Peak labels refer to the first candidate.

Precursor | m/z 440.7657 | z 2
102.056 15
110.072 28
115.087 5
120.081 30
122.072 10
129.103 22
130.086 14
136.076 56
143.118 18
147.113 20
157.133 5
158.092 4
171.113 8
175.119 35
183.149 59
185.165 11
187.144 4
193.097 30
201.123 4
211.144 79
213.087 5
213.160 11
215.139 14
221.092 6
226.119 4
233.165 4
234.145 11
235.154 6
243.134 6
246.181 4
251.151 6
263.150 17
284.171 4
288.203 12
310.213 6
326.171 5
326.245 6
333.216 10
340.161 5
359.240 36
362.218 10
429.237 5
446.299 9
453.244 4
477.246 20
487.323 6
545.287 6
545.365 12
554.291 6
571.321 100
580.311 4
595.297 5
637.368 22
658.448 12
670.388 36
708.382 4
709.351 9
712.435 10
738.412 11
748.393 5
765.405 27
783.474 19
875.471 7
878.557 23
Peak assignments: 158.092 y1-NH3, 175.119 y1, 183.149 a2, 211.144 b2, 310.213 b3, 326.171 internal PDI, 359.240 y3, 554.291 y5-NH3, 571.321 y5, 670.388 y6, 783.474 y7
Interpretation: PLVPDIAR
Estimated probability: 98%
Formula: C40H69N11O11 | Calculated monoisotopic mass: 879.5178 Da | Taxon: Trypanosoma brucei | Neutral mass: 879.517 Da | Order not shown by the fragments: P4-D5, I6-A7

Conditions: Organism(s): Trypanosoma brucei. Recorded for this sample: material: cells; time: bloodstream form. Enzymatic digestion was performed using trypsin. The experiment used Q Exactive as its mass spectrometer. Fragments with a clear isotope pattern were recalculated as singly charged ions.